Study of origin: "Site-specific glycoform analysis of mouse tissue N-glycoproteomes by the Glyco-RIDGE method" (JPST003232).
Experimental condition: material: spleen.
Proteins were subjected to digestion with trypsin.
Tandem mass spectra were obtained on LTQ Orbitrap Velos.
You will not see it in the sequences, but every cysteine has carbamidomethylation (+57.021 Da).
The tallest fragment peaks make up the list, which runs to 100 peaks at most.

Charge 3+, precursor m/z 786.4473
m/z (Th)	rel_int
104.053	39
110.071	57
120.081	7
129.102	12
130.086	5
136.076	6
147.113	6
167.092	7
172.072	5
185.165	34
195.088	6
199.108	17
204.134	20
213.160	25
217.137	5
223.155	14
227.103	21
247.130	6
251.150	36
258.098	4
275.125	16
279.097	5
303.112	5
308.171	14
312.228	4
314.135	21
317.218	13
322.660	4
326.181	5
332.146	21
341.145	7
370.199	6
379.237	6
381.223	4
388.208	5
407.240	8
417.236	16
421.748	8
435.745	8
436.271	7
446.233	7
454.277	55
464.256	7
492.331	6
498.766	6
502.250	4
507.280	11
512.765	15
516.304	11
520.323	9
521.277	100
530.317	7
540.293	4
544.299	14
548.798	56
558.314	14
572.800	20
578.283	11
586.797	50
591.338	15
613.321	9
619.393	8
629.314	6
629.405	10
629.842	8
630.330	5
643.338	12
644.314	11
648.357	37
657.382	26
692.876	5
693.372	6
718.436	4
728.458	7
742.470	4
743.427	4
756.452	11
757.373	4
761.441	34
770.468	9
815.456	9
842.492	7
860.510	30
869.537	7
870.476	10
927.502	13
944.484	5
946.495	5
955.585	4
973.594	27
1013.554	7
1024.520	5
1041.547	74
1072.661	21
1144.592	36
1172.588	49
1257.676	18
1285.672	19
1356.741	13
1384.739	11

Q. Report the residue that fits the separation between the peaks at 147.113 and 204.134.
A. With a residue mass of 57.021, glycine (G) matches the gap of 57.021.

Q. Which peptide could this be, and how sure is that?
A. PENFRLLGNMIVIVLGHHLGK 99%

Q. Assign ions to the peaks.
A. 147.113 -> y1 | 204.134 -> y2 | 317.218 -> y3 | 454.277 -> y4 | 591.338 -> y5 | 648.357 -> y6 | 761.441 -> y7 | 381.223 -> y7(2+) | 860.510 -> y8 | 973.594 -> y9 | 1072.661 -> y10 | 227.103 -> b2 | 341.145 -> b3 | 644.314 -> b5 | 322.660 -> b5(2+) | 870.476 -> b7 | 435.745 -> b7(2+) | 927.502 -> b8 | 464.256 -> b8(2+) | 1041.547 -> b9 | 521.277 -> b9(2+) | 1172.588 -> b10 | 586.797 -> b10(2+) | 1285.672 -> b11 | 643.338 -> b11(2+) | 1384.739 -> b12 | 692.876 -> b12(2+) | 129.102 -> y1-18 | 130.086 -> y1-17 | 370.199 -> b6-18(2+) | 1024.520 -> b9-17 | 512.765 -> b9-17(2+) | 578.283 -> b10-17(2+) | 199.108 -> a2 | 842.492 -> a7 | 1013.554 -> a9 | 1144.592 -> a10 | 1257.676 -> a11 | 1356.741 -> a12 | 167.092 -> internal GH-28 | 172.072 -> internal GN | 185.165 -> internal IV-28 | 195.088 -> internal GH | 213.160 -> internal IV | 223.155 -> internal HL-28 | 247.130 -> internal HH-28 | 251.150 -> internal HL | 275.125 -> internal HH | 303.112 -> internal GNM | 308.171 -> internal LGH | 312.228 -> internal VIV | 332.146 -> internal GHH | 388.208 -> internal HHL | 407.240 -> internal VLGH | 104.053 -> imm(M) | 110.071 -> imm(H) | 120.081 -> imm(F) | 693.372 -> b12(2+) iso1

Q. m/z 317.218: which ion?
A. m/z 317.218 is identified as y3, representing the last 3 residues (LGK), charge 1+.

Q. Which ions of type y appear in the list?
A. y1, y2, y3, y4, y5, y6, y7, y8, y9 and y10.

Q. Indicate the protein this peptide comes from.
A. Hemoglobin subunit beta-1 (Hbb-b1, P02088), residues 101 to 121; it is shared, with other genes numbering 3.

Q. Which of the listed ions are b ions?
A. b2, b3, b5, b7, b8, b9, b10, b11 and b12.